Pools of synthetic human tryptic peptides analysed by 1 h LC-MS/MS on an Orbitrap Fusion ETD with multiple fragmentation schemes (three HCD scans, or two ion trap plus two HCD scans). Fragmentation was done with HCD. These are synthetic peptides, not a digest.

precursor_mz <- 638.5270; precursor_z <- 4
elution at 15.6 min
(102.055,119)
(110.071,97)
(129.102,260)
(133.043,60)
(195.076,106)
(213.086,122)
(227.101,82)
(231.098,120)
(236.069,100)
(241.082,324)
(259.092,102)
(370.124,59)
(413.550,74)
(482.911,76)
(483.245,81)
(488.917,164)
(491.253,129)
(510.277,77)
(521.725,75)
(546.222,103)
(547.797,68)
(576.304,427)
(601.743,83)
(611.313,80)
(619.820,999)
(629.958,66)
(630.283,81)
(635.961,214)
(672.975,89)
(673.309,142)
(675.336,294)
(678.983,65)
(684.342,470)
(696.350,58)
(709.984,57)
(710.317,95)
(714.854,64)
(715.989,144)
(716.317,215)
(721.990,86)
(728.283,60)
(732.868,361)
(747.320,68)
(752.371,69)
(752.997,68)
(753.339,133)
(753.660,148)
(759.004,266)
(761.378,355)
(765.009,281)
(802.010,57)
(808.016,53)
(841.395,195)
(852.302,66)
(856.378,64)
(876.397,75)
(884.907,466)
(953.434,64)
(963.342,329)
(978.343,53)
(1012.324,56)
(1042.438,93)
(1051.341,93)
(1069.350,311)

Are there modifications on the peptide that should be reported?
Yes. What should be reported: carbamidomethylation on C8.

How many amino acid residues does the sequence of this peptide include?
The peptide is 22 residues long.

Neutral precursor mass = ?
2550.079 Da. Working: subtract the proton mass 1.00728 from the m/z, then multiply by 4.

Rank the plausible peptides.
EEEEEHSC(cam)GPESGLSRNNPHTR [0.99]

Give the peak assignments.
y(4) (510.277), y(8)++ (491.253), y(9)++ (547.797), y(10)++ (576.304), y(11)++ (619.820), y(11)+++ (413.550), y(12)++ (684.342), y(13)++ (732.868), y(13)+++ (488.917), y(14)++ (761.378), y(15)++ (841.395), y(16)++ (884.907), y(17)++ (953.434), y(17)+++ (635.961), y(18)+++ (678.983), y(19)+++ (721.990), y(20)+++ (765.009), y(21)+++ (808.016), b(2) (259.092), y(11)-NH3++ (611.313), y(12)-H2O++ (675.336), y(14)-H2O++ (752.371), y(16)-NH3++ (876.397), b(2)-H2O (241.082), b(3)-H2O (370.124), b(7)-H2O (852.302), b(8)-H2O (1012.324), b(9)-H2O (1069.350), a(1) (102.055), a(2) (231.098), int PE (227.101), Imm-H (110.071), Imm-C(cam) (133.043)

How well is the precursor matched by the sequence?
The calculated m/z equals 638.5270; accordingly, the error equals 0.0 ppm.

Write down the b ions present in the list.
b2.

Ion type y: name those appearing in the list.
y4, y8, y9, y10, y11, y12, y13, y14, y15, y16, y17, y18, y19, y20 and y21.

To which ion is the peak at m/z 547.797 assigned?
m/z 547.797 is assigned as y(9)++, that is, the last 9 residues (LSRNNPHTR), charge 2+.